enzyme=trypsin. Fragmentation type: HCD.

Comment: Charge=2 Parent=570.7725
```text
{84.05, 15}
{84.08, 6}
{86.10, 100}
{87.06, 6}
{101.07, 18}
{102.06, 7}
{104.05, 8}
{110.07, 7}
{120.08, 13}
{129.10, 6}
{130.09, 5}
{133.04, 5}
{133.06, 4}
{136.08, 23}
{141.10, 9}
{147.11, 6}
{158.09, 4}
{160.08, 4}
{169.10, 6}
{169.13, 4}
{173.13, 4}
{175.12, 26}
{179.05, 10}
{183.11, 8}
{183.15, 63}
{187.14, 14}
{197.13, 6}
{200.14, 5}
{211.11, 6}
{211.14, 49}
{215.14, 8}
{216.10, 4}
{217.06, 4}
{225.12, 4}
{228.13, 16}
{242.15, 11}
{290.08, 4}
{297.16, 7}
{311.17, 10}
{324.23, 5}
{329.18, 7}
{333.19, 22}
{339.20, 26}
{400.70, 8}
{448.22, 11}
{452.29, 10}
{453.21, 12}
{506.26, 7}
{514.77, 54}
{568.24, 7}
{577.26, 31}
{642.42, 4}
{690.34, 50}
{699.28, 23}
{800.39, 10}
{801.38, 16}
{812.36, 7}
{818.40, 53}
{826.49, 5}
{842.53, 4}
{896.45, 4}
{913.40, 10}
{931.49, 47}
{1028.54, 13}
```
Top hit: LNTIMDYDR
Confidence: high
Elemental formula: C48H77N13O17S
Cleavages seen: 6 of 8
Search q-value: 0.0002
Measured neutral mass: 1139.530 Da
Ion assignments:
imm L/I 86.10
imm N 87.06
imm M 104.05
imm Y 136.08
y1-NH3 158.09
y1 175.12
a2 200.14
b2-NH3 211.11
b2 228.13
b3-H2O 311.17
b3 329.18
y3 453.21
y4 568.24
y5 699.28
y6 812.36
Apparently also in the isolation window: LPLQIEDASR, charge 2, m/z 571.32; its peaks: b2 211.14, b3 324.23, y3 333.19, y4 448.22, b4 452.29, y5 577.26, y6 690.34, y7 818.40, y8 931.49, y9 1028.54